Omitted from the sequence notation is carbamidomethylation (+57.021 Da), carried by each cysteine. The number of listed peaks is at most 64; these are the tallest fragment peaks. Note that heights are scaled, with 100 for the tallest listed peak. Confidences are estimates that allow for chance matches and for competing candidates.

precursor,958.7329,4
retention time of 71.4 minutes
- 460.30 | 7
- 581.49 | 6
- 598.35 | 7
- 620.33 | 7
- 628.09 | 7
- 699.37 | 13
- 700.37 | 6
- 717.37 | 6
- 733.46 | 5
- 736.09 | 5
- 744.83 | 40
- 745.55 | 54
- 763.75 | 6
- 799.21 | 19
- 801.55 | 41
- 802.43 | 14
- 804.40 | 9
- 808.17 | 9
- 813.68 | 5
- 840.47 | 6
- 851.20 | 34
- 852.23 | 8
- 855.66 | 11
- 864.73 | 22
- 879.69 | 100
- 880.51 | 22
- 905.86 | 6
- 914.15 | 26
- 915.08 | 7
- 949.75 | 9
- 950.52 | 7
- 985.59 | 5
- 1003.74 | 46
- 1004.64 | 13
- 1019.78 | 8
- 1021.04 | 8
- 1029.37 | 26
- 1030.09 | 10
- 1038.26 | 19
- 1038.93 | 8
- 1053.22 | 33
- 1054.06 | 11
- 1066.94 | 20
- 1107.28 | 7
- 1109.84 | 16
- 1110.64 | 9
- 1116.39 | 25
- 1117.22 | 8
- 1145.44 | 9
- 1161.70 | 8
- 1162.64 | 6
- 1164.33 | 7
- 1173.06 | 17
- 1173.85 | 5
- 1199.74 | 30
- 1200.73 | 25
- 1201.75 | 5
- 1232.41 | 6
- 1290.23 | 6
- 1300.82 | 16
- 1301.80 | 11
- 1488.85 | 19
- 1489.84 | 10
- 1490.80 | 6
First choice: AALNHGFEIAETDSSALVTFGVIPTEPNTGFGYLHR (probable, 90%)
Molecular formula: C173H259N45O54 | Error: +3.2 ppm | Explained intensity: 53% | Organism: Cutibacterium granulosum
Annotation:
| m/z | ion |
|---|---|
| 581.49 | y10^2 |
| 744.83 | y13^2 |
| 801.55 | y14^2 |
| 808.17 | b16^2 |
| 840.47 | b8 |
| 851.20 | y15^2 |
| 864.73 | b17^2 |
| 879.69 | y16^2 |
| 914.15 | b18^2 |
| 1003.74 | y18^2 |
| 1038.26 | b20^2 |
| 1053.22 | y19^2 |
| 1066.94 | b21^2 |
| 1109.84 | y20^2 |
| 1116.39 | b22^2 |
| 1145.44 | y21^2 |
| 1161.70 | y10 |
| 1162.64 | y10 iso1 |
| 1173.06 | b23^2 |
| 1232.41 | y23^2 |
| 1488.85 | y13 |
| 1489.84 | y13 iso1 |

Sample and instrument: Source species: Cutibacterium granulosum DSM 20700. The digestion used trypsin. Precursors were fragmented using CID; instrument: Orbitrap Fusion Lumos. Fragments were measured at unit resolution, so match them within 0.5 m/z.